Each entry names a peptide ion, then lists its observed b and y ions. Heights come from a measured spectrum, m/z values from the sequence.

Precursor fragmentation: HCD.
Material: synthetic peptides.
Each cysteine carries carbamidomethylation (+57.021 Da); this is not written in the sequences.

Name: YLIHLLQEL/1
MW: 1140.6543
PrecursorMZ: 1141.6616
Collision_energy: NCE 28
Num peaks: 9
277.155 5 b2
390.239 3 b3
527.298 61 b4
640.382 100 b5
752.430 39 y6
753.466 70 b6
865.514 7 y7
881.524 47 b7
1010.567 68 b8

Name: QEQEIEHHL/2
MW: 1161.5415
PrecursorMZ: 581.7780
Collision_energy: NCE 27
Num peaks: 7
258.108 75 b2
269.161 74 y2
406.220 72 y3
516.231 77 b8^2
648.346 100 y5
777.389 99 y6
905.448 66 y7

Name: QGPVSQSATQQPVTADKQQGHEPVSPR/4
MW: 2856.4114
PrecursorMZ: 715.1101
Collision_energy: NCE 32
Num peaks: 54
175.119 2 y1
186.087 4 b2
272.172 6 y2
278.166 2 y5^2
283.140 3 b3
359.204 9 y3
382.208 7 b4
439.728 1 y8^2
458.272 1 y4
469.241 3 b5
483.580 1 y13^3
503.757 1 y9^2
517.262 4 y14^3
550.285 1 y15^3
555.325 43 y5
567.786 1 y10^2
582.636 20 y16^3
597.299 5 b6
625.322 1 y17^3
631.834 11 y11^2
668.008 1 y18^3
684.367 11 y6
689.347 7 y12^2
724.866 11 y13^2
725.358 6 b21^3
725.370 6 y20^3
754.380 2 y21^3
755.368 6 b8
768.372 1 b22^3
775.390 34 y14^2
821.426 5 y7
824.924 10 y15^2
826.077 2 y23^3
856.416 3 b9
873.450 100 y16^2
878.448 9 y8
891.451 1 y25^3
910.458 1 y26^3
937.479 5 y17^2
984.474 6 b10
1001.509 3 y18^2
1006.506 5 y9
1052.032 3 y19^2
1087.533 1 b21^2
1087.551 1 y20^2
1112.533 2 b11
1131.067 2 y21^2
1134.565 5 y10
1238.612 1 y23^2
1262.660 3 y11
1377.687 2 y12
1448.724 1 y13
1549.772 2 y14
1745.893 1 y16

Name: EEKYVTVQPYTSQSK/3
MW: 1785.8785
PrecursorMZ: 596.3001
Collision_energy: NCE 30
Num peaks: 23
147.113 2 y1
234.145 3 y2
259.092 1 b2
357.177 1 y6^2
362.203 1 y3
375.687 1 b6^2
387.187 1 b3
405.703 27 y7^2
425.221 1 b7^2
449.235 9 y4
489.251 1 b8^2
550.283 20 y5
649.319 5 b5
713.346 14 y6
713.348 14 b12^2
750.367 10 b6
764.904 1 y13^2
777.378 1 b13^2
810.399 100 y7
849.435 8 b7
938.458 2 y8
977.494 3 b8
1037.526 1 y9